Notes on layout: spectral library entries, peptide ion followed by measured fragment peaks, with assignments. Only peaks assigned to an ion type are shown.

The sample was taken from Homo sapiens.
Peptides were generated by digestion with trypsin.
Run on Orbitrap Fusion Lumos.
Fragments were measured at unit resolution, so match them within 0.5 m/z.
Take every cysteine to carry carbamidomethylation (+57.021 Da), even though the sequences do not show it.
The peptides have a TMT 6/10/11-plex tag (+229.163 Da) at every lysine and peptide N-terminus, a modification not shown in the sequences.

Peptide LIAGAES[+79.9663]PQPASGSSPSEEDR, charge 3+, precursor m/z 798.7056
343.33 2 [b1]
419.21 4 [y3]
456.22 3 [b2]
527.41 2 [b3]
610.05 100 [y12++]
624.12 27 [b11-H3PO4++]
655.38 13 [b5]
673.19 18 [b11++]
707.50 23 [b12-H2O++]
716.81 17 [b12++]
732.37 36 [y6]
733.50 17 [y6 13C]
819.47 15 [y7]
853.49 9 [b7-H3PO4]
906.52 5 [y8]
951.52 2 [b7]
963.32 15 [y9]
1032.33 2 [y10-H2O]
1050.40 17 [y10]
1051.40 9 [y10 13C]
1078.65 15 [b9-H3PO4]
1079.75 9 [b9-H3PO4 13C]
1121.44 2 [y11]
1122.56 2 [y11 13C]
1176.60 35 [b9]
1177.59 21 [b9 13C]
1200.54 3 [y12-H2O]
1218.51 23 [y12]
1219.56 13 [y12 13C]
1344.73 2 [b11]
Confidence: 0.99

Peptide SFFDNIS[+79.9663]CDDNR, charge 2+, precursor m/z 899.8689
272.13 8 [y2-NH3]
289.21 30 [y2 or a1]
317.31 5 [b1]
404.20 14 [y3]
464.27 8 [b2]
519.39 5 [y4]
583.46 3 [a3]
611.42 9 [b3]
679.29 11 [y5]
726.40 100 [b4]
727.29 7 [b4 13C]
748.28 13 [y6-H3PO4]
840.47 38 [b5]
890.78 19 [parent-H2O++]
953.51 10 [b6]
975.44 68 [y8-H3PO4]
1022.62 12 [b7-H3PO4]
1073.47 7 [y8]
1090.38 7 [y9-H3PO4]
1237.57 7 [y10-H3PO4]
1297.63 22 [b9-H3PO4]
1384.52 5 [y11-H3PO4]
1395.51 5 [b9]
1412.60 48 [b10-H3PO4]
1526.75 8 [b11-H3PO4]
Confidence: 0.99